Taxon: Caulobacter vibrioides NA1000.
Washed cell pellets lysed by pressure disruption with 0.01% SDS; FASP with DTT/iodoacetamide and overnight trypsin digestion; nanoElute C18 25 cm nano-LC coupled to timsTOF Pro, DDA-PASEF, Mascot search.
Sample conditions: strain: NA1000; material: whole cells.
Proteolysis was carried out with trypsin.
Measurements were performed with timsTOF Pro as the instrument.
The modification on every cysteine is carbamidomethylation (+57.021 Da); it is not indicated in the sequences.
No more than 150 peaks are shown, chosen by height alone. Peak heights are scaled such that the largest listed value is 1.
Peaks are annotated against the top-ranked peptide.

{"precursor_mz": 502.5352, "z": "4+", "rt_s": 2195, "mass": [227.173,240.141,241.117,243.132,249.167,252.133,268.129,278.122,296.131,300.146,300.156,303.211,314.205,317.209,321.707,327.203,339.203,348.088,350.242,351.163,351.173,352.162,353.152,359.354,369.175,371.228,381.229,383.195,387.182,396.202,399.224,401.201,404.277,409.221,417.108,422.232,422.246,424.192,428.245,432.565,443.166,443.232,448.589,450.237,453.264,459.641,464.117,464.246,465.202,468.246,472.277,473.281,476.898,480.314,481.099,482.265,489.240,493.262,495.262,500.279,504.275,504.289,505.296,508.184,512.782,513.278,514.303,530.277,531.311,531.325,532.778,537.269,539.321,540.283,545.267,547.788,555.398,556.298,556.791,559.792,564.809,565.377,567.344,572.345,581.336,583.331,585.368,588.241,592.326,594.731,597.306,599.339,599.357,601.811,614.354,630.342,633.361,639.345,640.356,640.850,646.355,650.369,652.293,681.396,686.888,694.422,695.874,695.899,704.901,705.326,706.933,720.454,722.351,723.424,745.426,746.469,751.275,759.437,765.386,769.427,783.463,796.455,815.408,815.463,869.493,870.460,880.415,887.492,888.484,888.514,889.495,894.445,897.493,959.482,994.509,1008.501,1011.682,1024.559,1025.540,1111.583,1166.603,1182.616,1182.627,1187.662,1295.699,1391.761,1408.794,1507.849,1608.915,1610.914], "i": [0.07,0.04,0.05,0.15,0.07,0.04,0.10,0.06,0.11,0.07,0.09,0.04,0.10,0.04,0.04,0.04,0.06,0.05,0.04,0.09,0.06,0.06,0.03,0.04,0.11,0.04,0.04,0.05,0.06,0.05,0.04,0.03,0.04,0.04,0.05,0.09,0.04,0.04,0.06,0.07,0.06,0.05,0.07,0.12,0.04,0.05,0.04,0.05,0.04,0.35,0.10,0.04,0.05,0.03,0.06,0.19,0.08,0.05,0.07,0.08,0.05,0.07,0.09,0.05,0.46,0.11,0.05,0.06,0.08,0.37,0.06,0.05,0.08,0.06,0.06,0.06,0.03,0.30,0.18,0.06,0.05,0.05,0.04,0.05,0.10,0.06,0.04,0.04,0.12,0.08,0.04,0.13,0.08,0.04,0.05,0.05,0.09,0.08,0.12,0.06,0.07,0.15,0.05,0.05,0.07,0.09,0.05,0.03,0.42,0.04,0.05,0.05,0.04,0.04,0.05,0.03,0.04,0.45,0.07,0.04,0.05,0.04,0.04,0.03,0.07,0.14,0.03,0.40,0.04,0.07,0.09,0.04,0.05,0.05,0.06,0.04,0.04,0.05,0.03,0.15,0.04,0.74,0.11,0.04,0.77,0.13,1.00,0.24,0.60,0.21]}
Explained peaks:
303.211  y2
531.325  y4
646.355  y5
759.437  y6
887.492  y7
1024.559  y8
512.782  y8(2+)
1111.583  y9
556.298  y9(2+)
1182.627  y10
1295.699  y11
432.565  y11(3+)
1408.794  y12
704.901  y12(2+)
1507.849  y13
1608.915  y14
243.132  b2
300.156  b3
399.224  b4
500.279  b5
599.339  b6
681.396  b13(2+)
514.303  y4-NH3
869.493  y7-H2O
870.460  y7-NH3
504.275  y8-NH3(2+)
547.788  y9-NH3(2+)
639.345  y11-H2O(2+)
1391.761  y12-NH3
695.899  y12-H2O(2+)
745.426  y13-H2O(2+)
796.455  y14-NH3(2+)
482.265  b5-H2O
581.336  b6-H2O
694.422  b7-H2O
371.228  a4
472.277  a5
409.221  int(LASH)
424.192  int(ASHQ)
473.281  a5 M+1
Peptide call: IEGVTVILASHQLDEVKR
P(correct): 99%
Other candidates: none
Formula: C88H151N25O28
Calculated mass: 2006.1160 Da
Mass error: -2.2 ppm
Matched intensity: 49%
Bonds covered: 14 of 17
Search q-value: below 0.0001
Organism: Caulobacter vibrioides
Observed mass: 2006.112 Da
Residues the ladder does not order: I1-E2, E15-V16, K17-R18